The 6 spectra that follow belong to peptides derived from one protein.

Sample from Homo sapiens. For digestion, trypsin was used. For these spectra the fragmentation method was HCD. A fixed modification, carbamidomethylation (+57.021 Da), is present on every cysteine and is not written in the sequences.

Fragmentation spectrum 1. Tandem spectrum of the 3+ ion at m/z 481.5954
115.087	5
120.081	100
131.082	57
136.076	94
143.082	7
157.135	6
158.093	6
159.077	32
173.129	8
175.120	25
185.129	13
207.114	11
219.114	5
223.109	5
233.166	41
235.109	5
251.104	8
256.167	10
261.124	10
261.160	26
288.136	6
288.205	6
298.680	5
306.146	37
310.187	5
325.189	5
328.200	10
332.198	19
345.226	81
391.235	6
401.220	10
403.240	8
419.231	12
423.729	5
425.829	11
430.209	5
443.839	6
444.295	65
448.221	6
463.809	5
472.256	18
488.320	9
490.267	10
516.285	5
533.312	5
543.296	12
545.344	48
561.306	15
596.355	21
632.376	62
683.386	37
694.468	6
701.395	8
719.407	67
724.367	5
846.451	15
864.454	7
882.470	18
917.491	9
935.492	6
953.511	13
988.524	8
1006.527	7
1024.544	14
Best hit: SAFLAAYSSTVGLR - very high, 99%
Peak identities: 175.120 y_1; 288.205 y_2; 345.226 y_3; 444.295 y_4; 545.344 y_5; 632.376 y_6; 719.407 y_7; 882.470 y_8; 953.511 y_9; 1024.544 y_10; 159.077 b_2; 306.146 b_3; 419.231 b_4; 490.267 b_5; 561.306 b_6; 724.367 b_7; 158.093 y_1-NH3; 328.200 y_3-NH3; 701.395 y_7-H2O; 864.454 y_8-H2O; 935.492 y_9-H2O; 1006.527 y_10-H2O; 288.136 b_3-H2O; 401.220 b_4-H2O; 472.256 b_5-H2O; 543.296 b_6-H2O; 131.082 a_2; 391.235 a_4; 533.312 a_6; 115.087 AA-CO internal; 143.082 AA internal; 157.135 LA-CO internal; 185.129 LA internal; 207.114 AY-CO internal; 219.114 AF internal; 223.109 YS-CO internal; 233.166 FL-CO internal; 235.109 AY internal; 251.104 YS internal; 256.167 LAA internal; 261.160 FL internal; 332.198 AFL internal; 120.081 immonium F; 136.076 immonium Y

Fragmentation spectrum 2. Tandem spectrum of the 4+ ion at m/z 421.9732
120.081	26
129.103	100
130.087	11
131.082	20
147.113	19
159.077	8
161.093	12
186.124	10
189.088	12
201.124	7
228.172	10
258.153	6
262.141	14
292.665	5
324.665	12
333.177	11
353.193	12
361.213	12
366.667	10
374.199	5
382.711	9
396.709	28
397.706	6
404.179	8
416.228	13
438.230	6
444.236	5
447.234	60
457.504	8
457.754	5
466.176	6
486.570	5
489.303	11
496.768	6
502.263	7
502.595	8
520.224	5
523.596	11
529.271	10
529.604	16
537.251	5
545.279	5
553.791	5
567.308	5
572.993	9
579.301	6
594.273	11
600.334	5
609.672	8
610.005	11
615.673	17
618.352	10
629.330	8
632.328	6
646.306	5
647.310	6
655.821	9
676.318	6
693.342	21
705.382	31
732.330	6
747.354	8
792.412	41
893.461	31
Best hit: VKFGM[Oxidation]NVTSSEKVDK - very high, 99%
Peak identities: 147.113 y_1; 262.141 y_2; 361.213 y_3; 489.303 y_4; 618.352 y_5; 705.382 y_6; 353.193 y_6 2+; 496.768 y_9 2+; 553.791 y_10 2+; 655.821 y_12 2+; 486.570 y_13 3+; 529.271 y_14 3+; 228.172 b_2; 579.301 b_5; 693.342 b_6; 792.412 b_7; 396.709 b_7 2+; 893.461 b_8; 447.234 b_8 2+; 129.103 y_1-H2O; 130.087 y_1-NH3; 600.334 y_5-H2O; 545.279 y_10-NH3 2+; 647.310 y_12-NH3 2+; 676.318 b_6-NH3; 438.230 b_8-H2O 2+; 161.093 TS-CO internal; 189.088 TS internal; 201.124 VT internal; 466.176 FGM[Oxidation]N internal; 120.081 immonium F; 529.604 y_14 3+ M+1

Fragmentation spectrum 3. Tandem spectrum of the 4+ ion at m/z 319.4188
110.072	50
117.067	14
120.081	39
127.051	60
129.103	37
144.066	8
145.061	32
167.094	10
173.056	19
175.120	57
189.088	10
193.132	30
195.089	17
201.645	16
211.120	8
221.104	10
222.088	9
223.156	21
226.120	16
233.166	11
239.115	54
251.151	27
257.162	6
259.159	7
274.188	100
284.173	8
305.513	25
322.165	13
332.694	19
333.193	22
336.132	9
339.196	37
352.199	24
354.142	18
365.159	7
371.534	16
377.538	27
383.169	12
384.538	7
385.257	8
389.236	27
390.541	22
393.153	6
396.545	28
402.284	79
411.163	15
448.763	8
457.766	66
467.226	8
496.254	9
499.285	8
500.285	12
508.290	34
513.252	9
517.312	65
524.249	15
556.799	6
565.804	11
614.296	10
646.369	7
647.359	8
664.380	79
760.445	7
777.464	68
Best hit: SGDTHLFDKVR - very high, 99%
Peak identities: 175.120 y_1; 274.188 y_2; 402.284 y_3; 201.645 y_3 2+; 517.312 y_4; 259.159 y_4 2+; 664.380 y_5; 332.694 y_5 2+; 777.464 y_6; 389.236 y_6 2+; 457.766 y_7 2+; 305.513 y_7 3+; 508.290 y_8 2+; 339.196 y_8 3+; 565.804 y_9 2+; 377.538 y_9 3+; 396.545 y_10 3+; 145.061 b_2; 257.162 y_2-NH3; 385.257 y_3-NH3; 193.132 y_3-NH3 2+; 500.285 y_4-NH3; 646.369 y_5-H2O; 647.359 y_5-NH3; 760.445 y_6-NH3; 448.763 y_7-H2O 2+; 499.285 y_8-H2O 2+; 556.799 y_9-H2O 2+; 127.051 b_2-H2O; 117.067 a_2; 173.056 GD internal; 211.120 TH-CO internal; 221.104 TH-H2O internal; 223.156 HL-CO internal; 239.115 TH internal; 251.151 HL internal; 336.132 DTH-H2O internal; 352.199 THL internal; 354.142 DTH internal; 411.163 GDTH internal; 467.226 DTHL internal; 110.072 immonium H; 120.081 immonium F

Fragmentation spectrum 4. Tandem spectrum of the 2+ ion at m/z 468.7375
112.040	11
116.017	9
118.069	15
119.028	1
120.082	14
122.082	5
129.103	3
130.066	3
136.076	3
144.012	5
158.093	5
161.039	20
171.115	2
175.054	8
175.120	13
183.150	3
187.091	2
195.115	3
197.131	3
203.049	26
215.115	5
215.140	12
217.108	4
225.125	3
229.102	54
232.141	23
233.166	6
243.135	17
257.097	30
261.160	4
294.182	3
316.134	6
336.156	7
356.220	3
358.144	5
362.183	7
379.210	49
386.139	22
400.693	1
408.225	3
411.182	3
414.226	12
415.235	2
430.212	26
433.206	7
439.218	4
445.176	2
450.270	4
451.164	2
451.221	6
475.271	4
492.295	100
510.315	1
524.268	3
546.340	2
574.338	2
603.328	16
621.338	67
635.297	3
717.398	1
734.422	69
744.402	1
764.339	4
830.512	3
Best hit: [Acetyl]-CLELFGR - very high, 99%
Peak identities: 175.120 y_1; 232.141 y_2; 379.210 y_3; 492.295 y_4; 621.338 y_5; 734.422 y_6; 203.049 b_1; 316.134 b_2; 445.176 b_3; 158.093 y_1-NH3; 215.115 y_2-NH3; 362.183 y_3-NH3; 475.271 y_4-NH3; 603.328 y_5-H2O; 717.398 y_6-NH3; 175.054 a_1; 215.140 LE-CO internal; 225.125 LE-H2O internal; 233.166 LF-CO internal; 243.135 LE internal; 261.160 LF internal; 356.220 LEL internal; 120.082 immonium F

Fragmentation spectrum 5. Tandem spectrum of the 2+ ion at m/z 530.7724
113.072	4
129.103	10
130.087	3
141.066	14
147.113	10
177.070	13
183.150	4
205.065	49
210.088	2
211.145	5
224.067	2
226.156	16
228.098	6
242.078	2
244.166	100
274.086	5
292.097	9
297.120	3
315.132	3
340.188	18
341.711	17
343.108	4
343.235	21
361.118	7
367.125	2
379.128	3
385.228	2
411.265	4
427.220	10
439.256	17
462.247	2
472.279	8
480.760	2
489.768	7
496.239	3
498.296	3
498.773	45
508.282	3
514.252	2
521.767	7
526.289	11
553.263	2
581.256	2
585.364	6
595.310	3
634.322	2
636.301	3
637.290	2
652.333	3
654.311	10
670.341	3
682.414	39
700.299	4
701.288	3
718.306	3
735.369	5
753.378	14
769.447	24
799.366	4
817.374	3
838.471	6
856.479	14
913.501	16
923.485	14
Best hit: M[Oxidation]GSSPLEVPK - very high, 99%
Peak identities: 147.113 y_1; 244.166 y_2; 343.235 y_3; 472.279 y_4; 585.364 y_5; 682.414 y_6; 341.711 y_6 2+; 769.447 y_7; 385.228 y_7 2+; 856.479 y_8; 913.501 y_9; 205.065 b_2; 292.097 b_3; 379.128 b_4; 718.306 b_7; 817.374 b_8; 129.103 y_1-H2O; 130.087 y_1-NH3; 226.156 y_2-H2O; 838.471 y_8-H2O; 141.066 b_2-CH4SO; 228.098 b_3-CH4SO; 274.086 b_3-H2O; 315.132 b_4-CH4SO; 361.118 b_4-H2O; 654.311 b_7-CH4SO; 700.299 b_7-H2O; 753.378 b_8-CH4SO; 799.366 b_8-H2O; 177.070 a_2; 498.773 precursor-CH4SO 2+; 521.767 precursor-H2O 2+; 183.150 PL-CO internal; 211.145 PL internal; 340.188 PLE internal; 427.220 SPLE internal; 439.256 PLEV internal

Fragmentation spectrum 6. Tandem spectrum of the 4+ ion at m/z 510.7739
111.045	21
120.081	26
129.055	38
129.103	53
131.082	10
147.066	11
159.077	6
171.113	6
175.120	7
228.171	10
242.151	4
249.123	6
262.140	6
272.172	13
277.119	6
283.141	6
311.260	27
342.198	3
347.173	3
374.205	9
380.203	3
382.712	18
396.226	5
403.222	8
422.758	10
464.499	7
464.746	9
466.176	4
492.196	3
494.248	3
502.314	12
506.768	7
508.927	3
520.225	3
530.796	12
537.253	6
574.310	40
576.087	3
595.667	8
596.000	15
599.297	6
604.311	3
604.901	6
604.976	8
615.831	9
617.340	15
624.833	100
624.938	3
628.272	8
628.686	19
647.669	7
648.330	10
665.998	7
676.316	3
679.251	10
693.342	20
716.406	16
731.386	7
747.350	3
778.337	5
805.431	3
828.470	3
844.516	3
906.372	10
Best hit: VKFGM[Oxidation]NVTSSEKVDKAQR - very high, 99%
Peak identities: 175.120 y_1; 502.314 y_4; 617.340 y_5; 716.406 y_6; 844.516 y_7; 422.758 y_7 2+; 530.796 y_9 2+; 574.310 y_10 2+; 624.833 y_11 2+; 731.386 y_13 2+; 604.976 y_16 3+; 647.669 y_17 3+; 228.171 b_2; 693.342 b_6; 347.173 b_6 2+; 615.831 y_11-H2O 2+; 676.316 b_6-NH3; 466.176 FGM[Oxidation]N internal; 120.081 immonium F

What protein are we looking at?
Phosphatidylinositol-3,5-bisphosphate 3-phosphatase MTMR14 (MTMR14, Q8NCE2).

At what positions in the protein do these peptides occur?
CLELFGR (61-67), SGDTHLFDKVR (186-196), VKFGMNVTSSEKVDK (221-235), VKFGMNVTSSEKVDKAQR (221-238), MGSSPLEVPK (527-536), SAFLAAYSSTVGLR (606-619).

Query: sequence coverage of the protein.
60 of 650 amino acid residues (9%).